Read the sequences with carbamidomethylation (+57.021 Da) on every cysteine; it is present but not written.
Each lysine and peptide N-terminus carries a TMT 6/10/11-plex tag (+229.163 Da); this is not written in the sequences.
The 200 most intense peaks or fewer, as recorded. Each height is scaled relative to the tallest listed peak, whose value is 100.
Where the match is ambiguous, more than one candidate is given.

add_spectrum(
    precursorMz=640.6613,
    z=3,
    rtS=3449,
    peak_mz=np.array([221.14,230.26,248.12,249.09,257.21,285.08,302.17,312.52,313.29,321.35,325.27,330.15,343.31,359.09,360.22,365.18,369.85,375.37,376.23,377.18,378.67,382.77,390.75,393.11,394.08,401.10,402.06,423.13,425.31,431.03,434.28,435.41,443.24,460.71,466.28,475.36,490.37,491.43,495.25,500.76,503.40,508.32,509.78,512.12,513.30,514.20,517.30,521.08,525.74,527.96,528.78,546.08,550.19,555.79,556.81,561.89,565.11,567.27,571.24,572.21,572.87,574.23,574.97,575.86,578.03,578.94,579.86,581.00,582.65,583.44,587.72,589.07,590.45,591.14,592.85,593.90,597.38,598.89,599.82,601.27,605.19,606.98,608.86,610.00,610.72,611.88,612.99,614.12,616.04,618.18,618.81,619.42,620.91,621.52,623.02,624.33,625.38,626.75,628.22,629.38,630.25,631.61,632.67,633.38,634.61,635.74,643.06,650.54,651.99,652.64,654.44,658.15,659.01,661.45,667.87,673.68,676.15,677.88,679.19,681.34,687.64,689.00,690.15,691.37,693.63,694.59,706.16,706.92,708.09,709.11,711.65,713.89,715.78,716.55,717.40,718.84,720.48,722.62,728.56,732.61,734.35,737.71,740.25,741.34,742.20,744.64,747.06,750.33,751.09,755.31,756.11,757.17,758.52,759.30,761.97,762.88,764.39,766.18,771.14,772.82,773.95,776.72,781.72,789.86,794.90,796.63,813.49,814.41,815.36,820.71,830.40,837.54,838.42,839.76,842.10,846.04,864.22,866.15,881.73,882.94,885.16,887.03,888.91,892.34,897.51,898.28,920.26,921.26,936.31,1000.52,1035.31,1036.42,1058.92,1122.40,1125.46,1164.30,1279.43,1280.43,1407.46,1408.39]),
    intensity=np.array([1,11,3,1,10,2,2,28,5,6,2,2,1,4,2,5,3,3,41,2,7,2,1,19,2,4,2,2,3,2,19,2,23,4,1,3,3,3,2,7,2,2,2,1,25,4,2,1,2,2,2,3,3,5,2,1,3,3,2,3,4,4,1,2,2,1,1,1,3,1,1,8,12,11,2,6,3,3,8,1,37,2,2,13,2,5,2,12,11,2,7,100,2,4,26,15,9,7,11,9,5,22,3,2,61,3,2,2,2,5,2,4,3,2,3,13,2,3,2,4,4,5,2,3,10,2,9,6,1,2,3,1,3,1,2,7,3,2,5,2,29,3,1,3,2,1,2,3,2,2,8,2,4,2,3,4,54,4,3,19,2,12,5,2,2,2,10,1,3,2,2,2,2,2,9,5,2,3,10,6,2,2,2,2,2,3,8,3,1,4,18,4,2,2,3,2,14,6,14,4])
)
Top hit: YPPFWDEDQHK
Conf.: 99%
Competing matches: none
Mods: only the fixed ones
Calculated mass: 1918.9619 Da
Precursor error: +0.1 ppm
Intensity explained: 33%
Backbone bonds with an ion: 7 of 10
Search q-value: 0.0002
Neutral mass: 1918.962 Da
Residues the ladder does not order: P2-F4, E7-D8
Labelled peaks: 376.23 [y(1)+ +K]; 513.30 [y(2)+ +H]; 257.21 [y(2)++]; 443.24 [y(5)++ +EDQ]; 1000.52 [y(6)+ +D]; 764.39 [y(10)++]; 393.11 [b(1)+ +Y]; 734.35 [b(4)+ +PPF]; 920.26 [b(5)+ +W]; 1035.31 [b(6)+ +D]; 1279.43 [b(8)+ +ED]; 1407.46 [b(9)+ +Q]; 772.82 [b(10)++ +H]; 624.33 [y(3)-NH3+]; 434.28 [y(5)-H2O++]; 365.18 [a(1)+]; 634.61 [precursor-H2O+++]; 377.18 [y(1)+ iso1]; 394.08 [b(1)+ iso1]; 514.20 [y(2)+ iso1]; 921.26 [b(5)+ iso1]; 1036.42 [b(6)+ iso1]; 1280.43 [b(8)+ iso1]; 1408.39 [b(9)+ iso1]

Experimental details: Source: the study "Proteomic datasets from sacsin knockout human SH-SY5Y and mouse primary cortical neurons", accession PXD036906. Origin (species): Mus musculus. Digestion protease: trypsin. Peptide fragmentation: CID. MS2 resolution: low (0.5 m/z tolerance).